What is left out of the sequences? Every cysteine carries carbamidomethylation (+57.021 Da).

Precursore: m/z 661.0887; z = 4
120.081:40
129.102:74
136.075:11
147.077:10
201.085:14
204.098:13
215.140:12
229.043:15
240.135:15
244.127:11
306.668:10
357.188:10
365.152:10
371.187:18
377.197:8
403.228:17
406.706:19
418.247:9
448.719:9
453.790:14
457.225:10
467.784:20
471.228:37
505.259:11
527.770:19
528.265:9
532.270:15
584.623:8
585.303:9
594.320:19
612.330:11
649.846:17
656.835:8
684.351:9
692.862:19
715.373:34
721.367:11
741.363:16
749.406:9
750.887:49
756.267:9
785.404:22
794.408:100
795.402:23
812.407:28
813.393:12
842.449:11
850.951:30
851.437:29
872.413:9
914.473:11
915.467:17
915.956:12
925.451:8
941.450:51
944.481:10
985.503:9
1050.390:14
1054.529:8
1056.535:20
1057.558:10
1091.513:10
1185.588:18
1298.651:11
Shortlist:
- KHQAFEAELSANQSRIDALEKAGQ (prob. 0.99)
Modifications: none
Precursor mass error: +0.0 ppm
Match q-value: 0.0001
Order not fixed by the main ion series: K1-F5, N12-Q13, S14-L19, K21-A22
Peak labels: 120.081 imm. F, 147.077 y1+, 201.085 internal-EA, 204.098 y2+, 306.668 b5++, 371.187 b6++, 377.197 b3-NH3+, 403.228 y4+, 406.706 b7++, 471.228 b8++, 527.770 b9++, 532.270 y5+, 594.320 y11++, 612.330 b5+, 649.846 y12-NH3++, 656.835 precursor-NH3++++, 715.373 y13++, 741.363 b6+, 750.887 y14++, 785.404 y15-H2O++, 794.408 y15++, 812.407 b7+, 842.449 y16-NH3++, 850.951 y16++, 915.467 y17++, 941.450 b8+, 1054.529 b9+, 1298.651 y12-NH3+

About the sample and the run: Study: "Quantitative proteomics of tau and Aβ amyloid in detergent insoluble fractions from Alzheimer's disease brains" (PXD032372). Species of origin: Homo sapiens. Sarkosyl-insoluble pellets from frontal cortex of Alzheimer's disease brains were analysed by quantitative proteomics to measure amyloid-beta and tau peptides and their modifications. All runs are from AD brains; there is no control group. Conditions of this sample: material: frontal cortex; clinical group: Alzheimer's disease. Cleavage enzyme: Lys-N. Which instrument and fragmentation? Orbitrap Eclipse and HCD.